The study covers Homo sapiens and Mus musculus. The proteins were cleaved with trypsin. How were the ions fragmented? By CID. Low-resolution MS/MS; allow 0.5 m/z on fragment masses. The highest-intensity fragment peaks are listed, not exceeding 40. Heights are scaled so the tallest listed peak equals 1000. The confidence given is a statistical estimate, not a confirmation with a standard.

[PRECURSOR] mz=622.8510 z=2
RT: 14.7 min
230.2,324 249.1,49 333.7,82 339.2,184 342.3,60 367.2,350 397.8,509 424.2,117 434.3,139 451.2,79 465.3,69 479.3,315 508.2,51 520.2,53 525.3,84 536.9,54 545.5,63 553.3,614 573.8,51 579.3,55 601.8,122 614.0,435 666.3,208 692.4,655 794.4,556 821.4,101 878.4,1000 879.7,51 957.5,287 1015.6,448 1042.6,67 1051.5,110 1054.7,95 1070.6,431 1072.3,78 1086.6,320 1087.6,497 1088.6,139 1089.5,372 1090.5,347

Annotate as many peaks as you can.
451.2: y3 +YLR; 579.3: y4 +Q; 692.4: y5 +L; 821.4: y6 +E; 878.4: y7 +G; 367.2: b1 +[TMT6plex]-H; 424.2: b2 +G; 553.3: b3 +E; 666.3: b4 +L; 333.7: b4++; 794.4: b5 +Q; 397.8: b5++; 957.5: b6 +Y; 479.3: b6++; 1070.6: b7 +L; 339.2: a1; 525.3: a3; 1042.6: a7; 614.0: precursor-H2O++

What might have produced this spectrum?
[TMT6plex]-HGELQYLR
Assignment confidence: 99%

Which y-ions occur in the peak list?
y3, y4, y5, y6 and y7.

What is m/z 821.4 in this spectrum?
Peak m/z 821.4 -> y6: the last 6 residues (ELQYLR), charge 1+.

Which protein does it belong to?
Thymidylate synthase (Tyms, P07607, Mus musculus), residues 22 to 29.